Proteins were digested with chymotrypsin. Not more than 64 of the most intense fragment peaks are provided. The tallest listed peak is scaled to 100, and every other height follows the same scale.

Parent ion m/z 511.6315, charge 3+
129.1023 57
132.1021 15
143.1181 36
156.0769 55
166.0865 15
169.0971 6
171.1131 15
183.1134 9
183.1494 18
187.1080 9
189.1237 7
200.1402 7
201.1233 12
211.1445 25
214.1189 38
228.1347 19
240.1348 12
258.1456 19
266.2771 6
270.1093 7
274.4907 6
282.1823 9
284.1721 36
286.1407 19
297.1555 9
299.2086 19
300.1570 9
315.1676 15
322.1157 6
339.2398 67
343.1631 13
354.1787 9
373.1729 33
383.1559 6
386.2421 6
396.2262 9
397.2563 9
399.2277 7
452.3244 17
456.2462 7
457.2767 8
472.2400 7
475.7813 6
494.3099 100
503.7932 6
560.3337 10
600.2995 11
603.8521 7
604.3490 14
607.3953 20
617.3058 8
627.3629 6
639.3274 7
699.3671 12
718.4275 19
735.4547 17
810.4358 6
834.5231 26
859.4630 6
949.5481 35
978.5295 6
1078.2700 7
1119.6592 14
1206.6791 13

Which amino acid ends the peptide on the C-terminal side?
Histidine [H].

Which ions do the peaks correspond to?
a2 129.1023, internal GL-CO 143.1181, y1 156.0769, internal GL 171.1131, internal LS-H2O 183.1134, internal LP-CO 183.1494, internal VQ-CO 200.1402, internal LS 201.1233, internal LP 211.1445, b3 214.1189, internal VQ 228.1347, internal GLS-H2O 240.1348, internal GLS 258.1456, y2 284.1721, internal GLD 286.1407, internal GGLS 315.1676, internal PIK 339.2398, internal DVQ 343.1631, internal SGLD 373.1729, b5-H2O 396.2262, y3 397.2563, internal LPIK 452.3244, internal LDVQ 456.2462, y4 494.3099, y10(2+) 560.3337, y11(2+) 603.8521, y5 607.3953, b8 699.3671, y6-NH3 718.4275, y6 735.4547, y7 834.5231, y8 949.5481, y10 1119.6592, y11 1206.6791

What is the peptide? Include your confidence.
VGGLSGLDVQLPIKH
ID confidence: 0.99
Other possibilities: none in contention

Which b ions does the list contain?
b3 and b8.

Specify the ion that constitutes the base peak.
m/z 494.3099 corresponds to y4, i.e. the last 4 residues (PIKH), charge 1+.

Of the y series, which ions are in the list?
y1, y2, y3, y4, y5, y6, y7, y8, y10 and y11.